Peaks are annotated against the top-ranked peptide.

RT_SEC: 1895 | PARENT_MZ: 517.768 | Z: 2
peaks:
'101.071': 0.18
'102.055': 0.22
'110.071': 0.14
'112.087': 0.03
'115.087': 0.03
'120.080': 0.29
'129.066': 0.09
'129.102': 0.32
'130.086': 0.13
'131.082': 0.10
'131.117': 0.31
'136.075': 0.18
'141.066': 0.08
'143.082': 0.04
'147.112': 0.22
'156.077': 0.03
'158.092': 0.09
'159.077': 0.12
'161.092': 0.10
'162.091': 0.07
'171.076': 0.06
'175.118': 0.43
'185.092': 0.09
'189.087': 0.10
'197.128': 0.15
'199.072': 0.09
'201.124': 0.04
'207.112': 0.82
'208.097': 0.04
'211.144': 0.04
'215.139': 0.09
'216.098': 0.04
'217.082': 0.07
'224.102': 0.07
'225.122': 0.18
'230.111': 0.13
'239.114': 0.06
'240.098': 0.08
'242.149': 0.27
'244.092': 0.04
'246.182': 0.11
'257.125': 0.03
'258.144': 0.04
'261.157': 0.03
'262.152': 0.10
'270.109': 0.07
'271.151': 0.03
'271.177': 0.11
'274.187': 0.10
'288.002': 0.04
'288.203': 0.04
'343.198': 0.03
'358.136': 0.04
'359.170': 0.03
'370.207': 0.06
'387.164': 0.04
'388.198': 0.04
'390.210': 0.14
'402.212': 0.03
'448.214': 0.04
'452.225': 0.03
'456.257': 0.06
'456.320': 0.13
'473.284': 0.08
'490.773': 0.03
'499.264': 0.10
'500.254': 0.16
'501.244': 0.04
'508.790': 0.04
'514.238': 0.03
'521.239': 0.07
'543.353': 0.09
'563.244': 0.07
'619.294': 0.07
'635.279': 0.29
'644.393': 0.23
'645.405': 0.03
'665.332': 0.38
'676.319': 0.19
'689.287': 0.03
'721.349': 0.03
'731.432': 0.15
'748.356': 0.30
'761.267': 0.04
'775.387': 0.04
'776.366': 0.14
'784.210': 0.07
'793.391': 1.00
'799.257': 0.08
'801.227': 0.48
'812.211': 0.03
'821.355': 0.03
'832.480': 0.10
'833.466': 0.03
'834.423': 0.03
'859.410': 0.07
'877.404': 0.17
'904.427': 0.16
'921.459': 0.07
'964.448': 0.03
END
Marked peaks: 175.118 = y_1; 262.152 = y_2; 390.210 = y_3; 665.332 = y_5; 793.391 = y_6; 921.459 = y_7; 242.149 = b_2; 370.207 = b_3; 158.092 = y_1-NH3; 501.244 = y_4-NH3; 775.387 = y_6-H2O; 776.366 = y_6-NH3; 388.198 = y_6-H2O²⁺; 904.427 = y_7-NH3; 452.225 = y_7-H2O²⁺; 225.122 = b_2-NH3; 499.264 = b_4-H2O; 500.254 = b_4-NH3; 101.071 = immonium Q; 112.087 = immonium R-NH3; 120.080 = immonium F
Top candidate: LQQFQQSR (90%)
PTMs: none | Theoretical neutral mass: 1033.5305 Da | Share of listed intensity explained: 33% | Cleavages seen: 6 of 7 | From protein: Penicillin-binding protein activator LpoA (lpoA, Q9KUE0) | Position in protein: 335-342 | Measured neutral mass: 1033.521 Da | Order not shown by the fragments: F4-Q5

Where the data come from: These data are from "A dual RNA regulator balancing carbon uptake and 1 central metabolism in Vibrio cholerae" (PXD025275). Taxon: Vibrio cholerae O1 biovar El Tor str. N16961. Digestion: trypsin. The fragmentation method was HCD, and the measurements were made on Q Exactive Plus.